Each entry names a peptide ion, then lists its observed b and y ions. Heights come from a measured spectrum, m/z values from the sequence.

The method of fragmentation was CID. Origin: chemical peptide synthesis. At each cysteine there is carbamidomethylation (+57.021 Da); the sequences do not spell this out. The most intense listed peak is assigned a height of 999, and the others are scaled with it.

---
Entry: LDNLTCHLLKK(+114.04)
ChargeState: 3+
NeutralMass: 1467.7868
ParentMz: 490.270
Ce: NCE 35
mz: [229.118,261.156,343.161,376.742,389.251,427.695,456.245,484.237,502.335,507.282,540.779,557.293,563.824,604.826,615.419,620.845,678.359,752.478]
int: [170,50,80,60,50,90,170,230,50,689,20,20,140,20,40,999,639,20]
ion: ["b2","y1","b3","y5^2","y2","b7^2","b4","b8^2","y3","y7^2","b9^2","b5","y8^2","b10^2","y4","y9^2","y10^2","y5"]

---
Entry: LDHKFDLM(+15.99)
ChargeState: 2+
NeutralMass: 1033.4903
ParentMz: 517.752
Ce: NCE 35
mz: [166.053,229.118,279.137,366.177,394.164,403.697,435.229,461.210,494.272,541.233,641.341,669.328,756.367,806.387,869.452,921.413]
int: [90,30,100,70,50,999,90,220,40,40,60,130,90,90,160,10]
ion: ["y1","b2","y2","b3","y3","y6^2","b7^2","y7^2","b4","y4","b5","y5","b6","y6","b7","y7"]

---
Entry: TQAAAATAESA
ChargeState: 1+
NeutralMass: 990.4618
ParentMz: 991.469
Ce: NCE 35
mz: [443.225,478.214,514.262,549.251,615.310,620.289,686.347,691.326,762.363,815.389,902.421]
int: [39,26,26,13,117,39,91,26,26,208,999]
ion: ["b5","y5","b6","y6","b7","y7","b8","y8","y9","b9","b10"]

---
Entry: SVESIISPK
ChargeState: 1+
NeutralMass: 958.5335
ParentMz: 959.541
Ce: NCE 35
mz: [316.150,331.198,403.182,444.282,516.266,557.366,629.350,644.398,716.383,773.440,813.435,872.509]
int: [114,812,198,624,354,229,208,999,312,291,83,31]
ion: ["b3","y3","b4","y4","b5","y5","b6","y6","b7","y7","b8","y8"]

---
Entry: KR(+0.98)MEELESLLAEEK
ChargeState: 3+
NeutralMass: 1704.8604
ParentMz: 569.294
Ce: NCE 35
mz: [203.103,209.118,276.155,286.187,295.163,395.221,405.198,417.228,459.223,476.235,502.740,516.285,546.270,559.282,589.319,615.824,645.327,651.342,675.313,702.403,710.847,715.863,780.385,788.397,789.435,917.440,918.478,1004.472,1117.556,1230.640]
int: [10,10,110,20,40,150,440,30,460,999,190,180,100,799,889,929,20,729,210,140,50,380,350,160,390,50,160,30,20,10]
ion: ["y3^2","b3^2","y2","b2","y5^2","y7^2","y3","b3","b7^2","y4","b8^2","y9^2","b4","b9^2","y5","b10^2","y11^2","b11^2","b5","y6","y12^2","b12^2","b13^2","b6","y7","b7","y8","b8","b9","b10"]

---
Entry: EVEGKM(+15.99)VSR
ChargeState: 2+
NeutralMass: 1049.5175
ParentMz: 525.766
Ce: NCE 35
mz: [175.119,229.118,262.151,347.189,361.219,411.711,438.710,461.245,508.255,693.371,822.414,876.413]
int: [94,62,31,125,94,125,62,125,999,125,94,62]
ion: ["y1","b2","y2","y6^2","y3","y7^2","b8^2","y8^2","y4","y6","y7","b8"]

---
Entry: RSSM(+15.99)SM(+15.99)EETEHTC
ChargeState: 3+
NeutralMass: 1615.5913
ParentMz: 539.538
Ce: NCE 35
mz: [179.048,244.140,280.096,283.124,324.126,331.172,356.641,417.155,421.163,453.169,478.208,485.684,526.687,546.198,565.240,570.203,600.729,647.245,669.258,687.236,712.275,719.782,776.288,841.318,905.331,970.360]
int: [60,70,160,70,220,20,390,190,500,240,220,999,70,90,200,80,60,869,250,40,270,490,350,100,370,20]
ion: ["y1","b2","y2","b5^2","y5^2","b3","b6^2","y3","b7^2","y7^2","b4","b8^2","y8^2","y4","b5","y9^2","b10^2","y5","b11^2","y11^2","b6","b12^2","y6","b7","y7","b8"]

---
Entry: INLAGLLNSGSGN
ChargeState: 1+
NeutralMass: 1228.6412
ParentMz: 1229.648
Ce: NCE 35
mz: [412.255,421.168,469.277,535.211,582.361,648.295,695.445,761.379,809.488,818.400,889.437,896.520,953.541,1002.521,1040.573,1097.595,1116.564]
int: [33,50,67,150,266,533,333,216,500,716,416,666,300,716,416,633,999]
ion: ["b4","y5","b5","y6","b6","y7","b7","y8","b8","y9","y10","b9","b10","y11","b11","b12","y12"]

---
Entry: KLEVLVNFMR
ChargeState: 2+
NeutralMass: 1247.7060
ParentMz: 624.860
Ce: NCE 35
mz: [242.186,306.159,341.729,371.229,453.228,470.297,537.804,560.813,567.271,583.381,666.339,682.450,779.423,796.493,878.492,943.561,1007.534,1074.602,1120.618]
int: [80,40,20,90,140,150,30,70,390,230,669,140,839,30,599,40,999,60,669]
ion: ["b2","y2","b6^2","b3","y3","b4","b9^2","y9^2","y4","b5","y5","b6","y6","b7","y7","b8","y8","b9","y9"]

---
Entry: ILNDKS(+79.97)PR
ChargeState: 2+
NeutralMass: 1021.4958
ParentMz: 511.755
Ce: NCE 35
mz: [175.119,227.175,272.172,284.136,292.674,341.218,376.173,398.671,424.699,439.170,455.213,456.245,567.265,584.340,682.292,751.339,796.335,848.391]
int: [130,50,999,40,10,90,20,330,40,90,260,130,100,100,40,140,150,40]
ion: ["y1","b2","y2","y4^2","b5^2","b3","b6^2","y6^2","b7^2","y3","y7^2","b4","y4","b5","y5","b6","y6","b7"]

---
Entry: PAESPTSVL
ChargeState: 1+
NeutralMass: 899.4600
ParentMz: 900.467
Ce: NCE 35
mz: [298.140,385.172,419.250,482.225,516.303,583.272,603.335,670.304,732.377,769.373]
int: [140,386,35,53,596,280,210,280,35,999]
ion: ["b3","b4","y4","b5","y5","b6","y6","b7","y7","b8"]